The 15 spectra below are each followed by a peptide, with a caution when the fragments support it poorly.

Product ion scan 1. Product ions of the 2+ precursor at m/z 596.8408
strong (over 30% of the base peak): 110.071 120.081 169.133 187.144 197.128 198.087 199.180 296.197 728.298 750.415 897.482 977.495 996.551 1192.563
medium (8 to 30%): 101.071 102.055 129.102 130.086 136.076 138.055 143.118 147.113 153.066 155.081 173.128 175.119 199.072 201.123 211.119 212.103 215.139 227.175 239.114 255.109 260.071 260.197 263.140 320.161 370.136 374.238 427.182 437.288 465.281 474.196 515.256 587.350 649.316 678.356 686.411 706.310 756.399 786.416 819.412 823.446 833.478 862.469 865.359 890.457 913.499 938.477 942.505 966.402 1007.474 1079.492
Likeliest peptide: (+26.02)-VAVFYGGVNIK
Chance of being right: 0.85
Mass error: +1.6 ppm | Share of listed intensity explained: 35%
Peak labels: {"197.128": "b2", "169.133": "a2", "897.482": "y8", "996.551": "y9", "120.081": "imm(F)", "750.415": "y7", "296.197": "b3", "129.102": "y1-H2O", "147.113": "y1", "587.350": "y6", "136.076": "imm(Y)", "130.086": "y1-NH3", "374.238": "y3", "260.197": "y2"}

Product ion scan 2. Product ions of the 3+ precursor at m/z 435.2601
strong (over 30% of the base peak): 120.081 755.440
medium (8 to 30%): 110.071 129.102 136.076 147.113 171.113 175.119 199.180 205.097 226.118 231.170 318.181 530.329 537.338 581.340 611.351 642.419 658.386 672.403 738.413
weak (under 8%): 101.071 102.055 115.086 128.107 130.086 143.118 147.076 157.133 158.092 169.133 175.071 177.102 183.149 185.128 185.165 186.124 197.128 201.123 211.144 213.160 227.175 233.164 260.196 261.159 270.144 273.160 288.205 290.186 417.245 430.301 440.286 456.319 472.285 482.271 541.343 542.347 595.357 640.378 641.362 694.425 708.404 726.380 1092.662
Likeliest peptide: RIDPLPPPELR at M+1
Chance of being right: 0.75
Peak labels: {"175.119": "y1", "611.351": "y5", "288.205": "y2", "417.245": "y3", "708.404": "y6", "595.357": "b5", "102.055": "imm(E)", "482.271": "b4", "158.092": "y1-NH3"}

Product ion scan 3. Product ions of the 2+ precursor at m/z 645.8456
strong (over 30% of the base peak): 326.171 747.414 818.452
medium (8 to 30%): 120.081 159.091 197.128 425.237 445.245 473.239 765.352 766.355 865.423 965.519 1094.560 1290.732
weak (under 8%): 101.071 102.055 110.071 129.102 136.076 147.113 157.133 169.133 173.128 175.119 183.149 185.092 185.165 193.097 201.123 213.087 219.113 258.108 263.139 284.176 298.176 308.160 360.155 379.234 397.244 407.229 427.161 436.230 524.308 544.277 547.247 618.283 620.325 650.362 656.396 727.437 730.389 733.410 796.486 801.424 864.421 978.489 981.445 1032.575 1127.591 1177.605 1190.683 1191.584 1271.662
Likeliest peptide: (+26.02)-LGEFAPTLNFR
Chance of being right: 0.85
Mass error: -0.1 ppm | Share of listed intensity explained: 61% | Source protein: Small ribosomal subunit protein uS19c (rps19, Q3C1N7) | Position in protein: 71-81
Peak labels: {"747.414": "y6", "326.171": "b3", "818.452": "y7", "197.128": "b2", "473.239": "b4", "965.519": "y8", "120.081": "imm(F)", "445.245": "a4", "1094.560": "y9", "169.133": "a2", "175.119": "y1", "298.176": "a3", "650.362": "y5", "730.389": "y6-NH3", "544.277": "b5", "102.055": "imm(E)", "801.424": "y7-NH3", "436.230": "y3", "219.113": "int FA", "308.160": "b3-H2O"}

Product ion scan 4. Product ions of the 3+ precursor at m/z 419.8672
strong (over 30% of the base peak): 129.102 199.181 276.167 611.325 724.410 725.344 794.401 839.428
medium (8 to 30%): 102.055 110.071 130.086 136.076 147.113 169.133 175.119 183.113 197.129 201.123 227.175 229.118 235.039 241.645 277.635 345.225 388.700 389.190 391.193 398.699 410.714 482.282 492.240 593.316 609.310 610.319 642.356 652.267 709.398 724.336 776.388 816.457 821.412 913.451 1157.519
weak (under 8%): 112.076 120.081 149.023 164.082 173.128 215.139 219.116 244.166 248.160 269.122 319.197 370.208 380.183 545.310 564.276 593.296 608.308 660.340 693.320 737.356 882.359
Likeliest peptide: VDEHGNITDTR at M+1
Chance of being right: 0.99
Share of listed intensity explained: 21%
Peak labels: {"276.167": "y2", "175.119": "y1", "110.071": "imm(H)", "1157.519": "y10", "492.240": "y4", "776.388": "y7", "913.451": "y8", "652.267": "b6", "388.700": "y7++", "391.193": "y3", "102.055": "imm(E)", "380.183": "y7-NH3++"}

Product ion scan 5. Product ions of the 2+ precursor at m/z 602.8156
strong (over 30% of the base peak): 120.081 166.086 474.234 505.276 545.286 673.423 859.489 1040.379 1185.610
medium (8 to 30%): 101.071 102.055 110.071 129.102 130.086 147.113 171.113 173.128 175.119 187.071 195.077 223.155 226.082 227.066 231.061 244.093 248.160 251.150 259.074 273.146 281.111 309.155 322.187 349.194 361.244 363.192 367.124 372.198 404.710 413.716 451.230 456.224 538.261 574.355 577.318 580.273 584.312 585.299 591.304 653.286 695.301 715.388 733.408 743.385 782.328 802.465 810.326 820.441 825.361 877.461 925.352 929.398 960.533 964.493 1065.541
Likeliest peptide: QDTGEVNVLTK at M+1
Chance of being right: 0.99
Share of listed intensity explained: 23%
Peak labels: {"673.423": "y6", "859.489": "y8", "960.533": "y9", "147.113": "y1", "129.102": "y1-H2O", "248.160": "y2", "574.355": "y5", "361.244": "y3", "244.093": "b2", "101.071": "a1", "802.465": "y7", "226.082": "b2-H2O", "130.086": "y1-NH3", "102.055": "imm(E)", "227.066": "b2-NH3"}

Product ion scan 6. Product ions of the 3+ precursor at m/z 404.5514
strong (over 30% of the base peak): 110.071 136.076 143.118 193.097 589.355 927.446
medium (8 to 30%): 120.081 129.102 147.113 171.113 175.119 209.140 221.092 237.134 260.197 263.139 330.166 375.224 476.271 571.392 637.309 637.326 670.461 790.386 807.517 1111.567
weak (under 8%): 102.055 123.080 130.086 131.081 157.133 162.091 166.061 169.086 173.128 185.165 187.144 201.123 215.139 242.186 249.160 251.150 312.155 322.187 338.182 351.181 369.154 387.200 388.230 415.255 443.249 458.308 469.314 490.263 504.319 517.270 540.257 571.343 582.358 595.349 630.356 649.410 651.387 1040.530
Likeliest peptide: VALHC(+57.02)LENVR at M+1
Chance of being right: 0.99
Share of listed intensity explained: 25%
Peak labels: {"927.446": "y7", "110.071": "imm(H)", "143.118": "a2", "790.386": "y6", "1111.567": "y9", "175.119": "y1", "171.113": "b2", "630.356": "y5", "1040.530": "y8", "322.187": "int ALH", "517.270": "y4", "388.230": "y3", "102.055": "imm(E)"}

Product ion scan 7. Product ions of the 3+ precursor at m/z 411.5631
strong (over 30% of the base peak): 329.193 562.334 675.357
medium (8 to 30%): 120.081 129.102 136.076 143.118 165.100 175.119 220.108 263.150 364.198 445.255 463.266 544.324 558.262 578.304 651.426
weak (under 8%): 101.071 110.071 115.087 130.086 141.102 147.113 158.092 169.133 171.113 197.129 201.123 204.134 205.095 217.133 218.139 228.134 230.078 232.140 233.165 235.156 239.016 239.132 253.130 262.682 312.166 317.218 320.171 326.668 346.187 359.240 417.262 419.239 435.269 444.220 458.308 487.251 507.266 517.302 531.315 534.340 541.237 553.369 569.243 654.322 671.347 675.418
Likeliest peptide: (+26.02)-VHTVVLNDPGR
Chance of being right: 0.90
Mass error: +0.1 ppm | Share of listed intensity explained: 61% | Source protein: Photosystem II CP47 reaction center protein (psbB, Q3C1K3) | Position in protein: 8-18
Peak labels: {"329.193": "y3", "562.334": "b5", "463.266": "b4", "445.255": "b4-H2O", "558.262": "y5", "175.119": "y1", "364.198": "b3", "263.150": "b2", "165.100": "y3++", "544.324": "b5-H2O", "346.187": "b3-H2O", "232.140": "y2", "541.237": "y5-NH3", "444.220": "y4", "312.166": "y3-NH3", "235.156": "a2", "654.322": "y6-NH3", "671.347": "y6", "534.340": "a5", "110.071": "imm(H)", "201.123": "int TV", "230.078": "int ND", "228.134": "int LN", "435.269": "a4", "158.092": "y1-NH3", "675.418": "b6"}

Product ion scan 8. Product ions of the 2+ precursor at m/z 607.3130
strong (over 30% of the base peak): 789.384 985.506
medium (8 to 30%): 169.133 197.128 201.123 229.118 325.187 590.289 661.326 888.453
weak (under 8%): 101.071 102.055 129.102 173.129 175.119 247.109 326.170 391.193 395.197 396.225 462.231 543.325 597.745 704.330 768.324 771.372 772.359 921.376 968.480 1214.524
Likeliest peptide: VEPVQAQASER
Chance of being right: 0.99
Mass error: +1.3 ppm | Share of listed intensity explained: 94%
Peak labels: {"985.506": "y9", "789.384": "y7", "661.326": "y6", "169.133": "int PV-CO", "201.123": "a2", "197.128": "int PV", "229.118": "b2", "888.453": "y8", "325.187": "int PVQ", "590.289": "y5", "462.231": "y4", "968.480": "y9-NH3", "772.359": "y7-NH3", "771.372": "y7-H2O", "175.119": "y1", "391.193": "y3", "101.071": "imm(Q)", "395.197": "y7++", "396.225": "int PVQA", "102.055": "imm(E)", "326.170": "b3"}

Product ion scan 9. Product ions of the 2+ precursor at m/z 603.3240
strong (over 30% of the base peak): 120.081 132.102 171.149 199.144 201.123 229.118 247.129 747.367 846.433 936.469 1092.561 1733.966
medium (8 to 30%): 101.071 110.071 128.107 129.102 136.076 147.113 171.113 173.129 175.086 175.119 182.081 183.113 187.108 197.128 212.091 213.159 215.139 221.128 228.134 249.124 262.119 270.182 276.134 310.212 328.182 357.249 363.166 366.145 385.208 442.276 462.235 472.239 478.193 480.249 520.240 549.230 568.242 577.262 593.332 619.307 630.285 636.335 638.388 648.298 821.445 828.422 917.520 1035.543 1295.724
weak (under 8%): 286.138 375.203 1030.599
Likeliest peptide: LGVDDLLGM(+31.99)LK
Chance of being right: 0.40
Peak labels: {"936.469": "y8", "1092.561": "y10", "129.102": "y1-H2O", "480.249": "y4", "593.332": "y5", "171.113": "b2", "821.445": "y7", "462.235": "y4-H2O", "147.113": "y1", "385.208": "b4", "1035.543": "y9", "270.182": "b3"}

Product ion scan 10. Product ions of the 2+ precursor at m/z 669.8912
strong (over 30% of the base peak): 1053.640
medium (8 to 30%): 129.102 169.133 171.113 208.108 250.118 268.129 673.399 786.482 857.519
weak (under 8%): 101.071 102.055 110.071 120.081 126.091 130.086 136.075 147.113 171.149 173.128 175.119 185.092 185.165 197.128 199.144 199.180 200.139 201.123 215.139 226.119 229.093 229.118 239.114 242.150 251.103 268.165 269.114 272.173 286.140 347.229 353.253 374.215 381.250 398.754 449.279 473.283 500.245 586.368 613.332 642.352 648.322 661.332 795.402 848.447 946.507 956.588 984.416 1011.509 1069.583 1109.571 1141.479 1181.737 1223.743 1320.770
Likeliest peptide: (+42.01)-DKPVALSIVQAR
Chance of being right: 0.90
Mass error: +0.9 ppm | Share of listed intensity explained: 64% | Source protein: Photosystem I P700 chlorophyll a apoprotein A2 (psaB, Q3C1H9) | Position in protein: 695-706
Peak labels: {"1053.640": "y10", "857.519": "y8", "786.482": "y7", "673.399": "y6", "268.129": "b2-H2O", "169.133": "int PV-CO", "171.113": "int VA", "956.588": "y9", "197.128": "int PV", "1181.737": "y11", "286.140": "b2", "268.165": "int PVA", "175.119": "y1", "201.123": "int LS", "269.114": "b2-NH3", "173.128": "int LS-CO", "473.283": "y4", "586.368": "y5", "381.250": "int PVAL", "101.071": "imm(Q)", "374.215": "y3"}

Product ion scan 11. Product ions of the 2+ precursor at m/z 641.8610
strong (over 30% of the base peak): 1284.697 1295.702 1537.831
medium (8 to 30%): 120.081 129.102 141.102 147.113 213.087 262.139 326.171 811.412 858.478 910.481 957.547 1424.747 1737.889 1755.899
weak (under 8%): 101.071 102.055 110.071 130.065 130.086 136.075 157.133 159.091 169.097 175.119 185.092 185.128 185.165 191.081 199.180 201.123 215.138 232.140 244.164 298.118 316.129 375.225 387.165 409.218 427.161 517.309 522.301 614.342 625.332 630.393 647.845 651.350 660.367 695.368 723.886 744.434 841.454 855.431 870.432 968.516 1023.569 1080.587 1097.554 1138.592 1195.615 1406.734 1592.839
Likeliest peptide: (+26.02)-ADLVNNLGTIAR
Chance of being right: 0.85
Mass error: +2.6 ppm | Share of listed intensity explained: 17%
Peak labels: {"858.478": "y8", "326.171": "b3", "213.087": "b2", "957.547": "y9", "517.309": "y5", "175.119": "y1", "744.434": "y7", "841.454": "y8-NH3", "185.092": "a2", "630.393": "y6"}

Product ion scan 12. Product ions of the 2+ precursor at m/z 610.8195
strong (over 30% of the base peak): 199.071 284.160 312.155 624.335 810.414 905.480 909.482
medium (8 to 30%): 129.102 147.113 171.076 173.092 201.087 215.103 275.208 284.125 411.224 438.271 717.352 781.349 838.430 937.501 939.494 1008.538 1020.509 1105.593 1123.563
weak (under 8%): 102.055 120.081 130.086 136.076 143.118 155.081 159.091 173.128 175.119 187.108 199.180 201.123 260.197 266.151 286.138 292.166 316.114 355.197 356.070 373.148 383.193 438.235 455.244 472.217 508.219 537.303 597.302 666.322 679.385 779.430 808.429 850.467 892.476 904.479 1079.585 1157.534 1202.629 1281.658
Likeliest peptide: (+26.02)-DGIVWADYKK
Chance of being right: 0.85
Mass error: +0.6 ppm | Share of listed intensity explained: 61%
Peak labels: {"909.482": "y7", "810.414": "y6", "199.071": "b2", "312.155": "b3", "284.160": "a3", "624.335": "y5", "129.102": "y1-H2O", "411.224": "b4", "171.076": "a2", "438.271": "y3", "147.113": "y1", "275.208": "y2", "136.076": "imm(Y)", "159.091": "imm(W)", "292.166": "int YK", "130.086": "y1-NH3", "373.148": "int WAD", "1079.585": "y9", "472.217": "int VWAD", "455.244": "y7++", "597.302": "b5"}

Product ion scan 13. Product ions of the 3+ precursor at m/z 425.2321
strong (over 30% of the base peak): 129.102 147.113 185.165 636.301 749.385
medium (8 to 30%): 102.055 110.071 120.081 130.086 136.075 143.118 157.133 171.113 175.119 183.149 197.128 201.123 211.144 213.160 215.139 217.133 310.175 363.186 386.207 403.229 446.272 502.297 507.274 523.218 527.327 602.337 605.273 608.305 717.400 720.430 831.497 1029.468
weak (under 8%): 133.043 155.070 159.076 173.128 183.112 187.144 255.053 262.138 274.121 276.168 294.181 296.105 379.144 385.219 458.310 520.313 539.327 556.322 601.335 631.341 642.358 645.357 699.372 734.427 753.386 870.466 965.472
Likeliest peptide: LRDEKEVLDR at M+1
Chance of being right: 0.55
Peak labels: {"175.119": "y1", "502.297": "y4", "403.229": "y3", "102.055": "imm(E)", "386.207": "b6++", "631.341": "y5", "870.466": "b7", "642.358": "b5", "385.219": "b3", "753.386": "b6-H2O"}

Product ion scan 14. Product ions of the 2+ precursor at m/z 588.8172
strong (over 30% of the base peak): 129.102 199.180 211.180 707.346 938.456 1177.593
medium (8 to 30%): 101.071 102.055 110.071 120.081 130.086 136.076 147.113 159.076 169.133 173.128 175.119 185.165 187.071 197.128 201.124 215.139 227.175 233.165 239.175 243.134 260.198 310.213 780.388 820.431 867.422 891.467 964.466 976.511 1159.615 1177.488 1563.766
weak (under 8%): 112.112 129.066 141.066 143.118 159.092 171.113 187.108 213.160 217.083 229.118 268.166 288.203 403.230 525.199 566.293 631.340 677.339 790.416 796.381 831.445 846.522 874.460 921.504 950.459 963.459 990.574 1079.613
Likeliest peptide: (+26.02)-LVAAYSDGQVK
Chance of being right: 0.80
Peak labels: {"938.456": "y9", "211.180": "a2", "129.102": "y1-H2O", "147.113": "y1", "136.076": "imm(Y)", "239.175": "b2", "130.086": "y1-NH3", "867.422": "y8", "310.213": "b3", "101.071": "imm(Q)", "796.381": "y7", "112.112": "a1", "631.340": "b6"}

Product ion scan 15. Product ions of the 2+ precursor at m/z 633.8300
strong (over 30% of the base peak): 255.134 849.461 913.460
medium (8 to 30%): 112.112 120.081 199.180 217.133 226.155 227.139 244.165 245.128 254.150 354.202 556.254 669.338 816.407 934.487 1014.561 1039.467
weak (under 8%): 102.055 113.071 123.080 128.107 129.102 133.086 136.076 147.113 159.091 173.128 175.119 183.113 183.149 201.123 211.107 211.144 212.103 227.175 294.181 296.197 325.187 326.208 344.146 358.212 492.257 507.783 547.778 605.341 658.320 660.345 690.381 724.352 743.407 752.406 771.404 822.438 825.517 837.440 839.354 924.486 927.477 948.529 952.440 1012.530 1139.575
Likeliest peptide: (+26.02)-LDVPFIAM(+15.99)YR
Chance of being right: 0.85
Mass error: -1.9 ppm | Share of listed intensity explained: 62%
Peak labels: {"255.134": "b2", "913.460": "y7", "849.461": "y7-CH4SO", "227.139": "a2", "669.338": "y5", "816.407": "y6", "354.202": "b3", "556.254": "y4", "112.112": "a1", "120.081": "imm(F)", "217.133": "int PF-CO", "245.128": "int PF", "752.406": "y6-CH4SO", "136.076": "imm(Y)", "948.529": "y8-CH4SO", "1012.530": "y8", "175.119": "y1", "605.341": "y5-CH4SO", "492.257": "y4-CH4SO", "326.208": "a3", "358.212": "int PFI"}

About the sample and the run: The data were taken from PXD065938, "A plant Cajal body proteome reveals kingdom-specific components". Sample origin: Nicotiana benthamiana. The digest was prepared with trypsin. Fragment m/z values are singly charged equivalents where a charge could be assigned, and as recorded otherwise.